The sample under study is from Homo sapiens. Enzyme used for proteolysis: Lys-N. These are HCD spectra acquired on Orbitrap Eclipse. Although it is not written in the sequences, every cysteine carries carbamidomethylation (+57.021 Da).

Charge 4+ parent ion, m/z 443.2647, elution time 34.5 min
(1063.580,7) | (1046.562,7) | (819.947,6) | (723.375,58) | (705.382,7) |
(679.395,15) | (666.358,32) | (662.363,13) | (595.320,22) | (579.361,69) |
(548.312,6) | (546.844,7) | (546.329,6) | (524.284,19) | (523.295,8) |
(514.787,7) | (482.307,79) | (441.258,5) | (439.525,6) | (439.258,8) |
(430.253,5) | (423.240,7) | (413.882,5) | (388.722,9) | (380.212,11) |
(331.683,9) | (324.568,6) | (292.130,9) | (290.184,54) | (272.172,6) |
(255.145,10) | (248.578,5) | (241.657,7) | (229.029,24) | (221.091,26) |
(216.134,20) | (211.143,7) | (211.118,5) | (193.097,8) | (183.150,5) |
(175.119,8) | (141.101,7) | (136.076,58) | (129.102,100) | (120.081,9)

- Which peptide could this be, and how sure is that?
  KARPPEPLSSKPPLPR
Confidence: confident
Close rivals: none in contention

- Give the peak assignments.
  175.12  y1
183.15  internal PL-28
211.14  internal PL
216.13  internal SK
241.66  y4^2
255.15  y2-17
272.17  y2
290.18  y5^2
331.68  b6-17^2
380.21  b7-17^2
388.72  b7^2
430.25  b12^3
441.26  y8^2
482.31  y4
523.30  b10-18^2
546.33  y10^2
579.36  y5
662.36  b6-17
679.40  b6
1046.56  b10-17
1063.58  b10

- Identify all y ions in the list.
  y1, y2, y4, y5, y8 and y10.

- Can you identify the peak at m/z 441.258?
  m/z 441.258: y8^2, the last 8 residues (SSKPPLPR), charge 2+.